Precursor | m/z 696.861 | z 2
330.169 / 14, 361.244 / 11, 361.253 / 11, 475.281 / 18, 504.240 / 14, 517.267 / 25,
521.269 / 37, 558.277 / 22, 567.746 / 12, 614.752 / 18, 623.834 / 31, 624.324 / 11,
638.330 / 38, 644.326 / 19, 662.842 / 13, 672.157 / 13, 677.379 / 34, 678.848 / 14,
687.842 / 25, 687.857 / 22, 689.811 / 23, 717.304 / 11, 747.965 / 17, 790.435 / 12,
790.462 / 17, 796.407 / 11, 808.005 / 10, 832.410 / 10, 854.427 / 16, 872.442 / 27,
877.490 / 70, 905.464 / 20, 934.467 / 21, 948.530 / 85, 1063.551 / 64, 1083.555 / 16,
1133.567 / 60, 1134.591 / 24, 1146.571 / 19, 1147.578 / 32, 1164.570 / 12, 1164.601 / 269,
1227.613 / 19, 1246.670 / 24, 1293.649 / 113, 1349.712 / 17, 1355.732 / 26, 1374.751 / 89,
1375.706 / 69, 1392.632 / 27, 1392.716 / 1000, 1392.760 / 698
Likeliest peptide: VETDASLRPNYK
Est. probability: 99%
Lower-ranked matches: nothing close
PTMs: none
Molecular formula: C60H97N17O21
Fragment annotation:
mz,ion
330.169,b3
504.240,y4-NH3
521.269,y4
638.330,y11-H2O++
677.379,y5
687.857,prec-H2O++
790.462,y6
854.427,b8-H2O
872.442,b8
877.490,y7
948.530,y8
1063.551,y9
1083.555,b10
1146.571,y10-H2O
1147.578,y10-NH3
1164.601,y10
1293.649,y11
1392.716,prec

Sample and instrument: Sample source (organism): Chryseobacterium nematophagum. Recorded for this sample: material: culture supernatant (secreted proteins); genotype: wild type; time: overnight culture; extract: TCA precipitation. Proteolytic enzyme: trypsin. Spectra from timsTOF HT.